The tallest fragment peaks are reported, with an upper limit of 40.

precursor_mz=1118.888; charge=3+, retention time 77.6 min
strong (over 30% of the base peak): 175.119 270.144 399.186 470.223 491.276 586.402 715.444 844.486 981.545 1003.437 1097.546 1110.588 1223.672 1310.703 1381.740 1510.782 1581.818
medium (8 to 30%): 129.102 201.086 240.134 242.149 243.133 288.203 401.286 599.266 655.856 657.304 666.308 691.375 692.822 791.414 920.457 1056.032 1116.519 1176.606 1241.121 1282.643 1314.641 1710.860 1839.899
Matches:
- (carb)-Q(deam)LEAEKMELQSALEEAEASLEHEEGKILR (prob. 99%)
Mods: carbamylation on the N-terminus and deamidation on Q1; Intensity explained: 73%; Bonds covered: 20 of 28; Observed mass: 3353.642 Da; Stretches of unproven order: Q1-M7, A12-L13, G25-K26
Matched peaks:
  175.119 y1
  288.203 y2
  401.286 y3
  586.402 y5
  715.444 y6
  844.486 y7
  981.545 y8
  491.276 y8++
  1110.588 y9
  1223.672 y10
  1310.703 y11
  655.856 y11++
  1381.740 y12
  691.375 y12++
  1510.782 y13
  1581.818 y14
  791.414 y14++
  1710.860 y15
  1839.899 y16
  920.457 y16++
  1056.032 y19++
  1176.606 y21++
  1241.121 y22++
  1003.437 b8
  1116.519 b9
  666.308 b11++
  657.304 b11-H2O++
  692.822 b12-H2O++
  201.086 int(EA)
  242.149 int(LQ)
  243.133 int(LE)

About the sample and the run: Sample from Homo sapiens. Conditions of this sample: clinical group: histologically normal; time: fetal; material: heart; extract: basic reversed-phase peptide fractionation; method: basic reversed-phase fractionation, LTQ Orbitrap Elite; fraction: 25. The sample was digested using trypsin. The fragmentation method was HCD.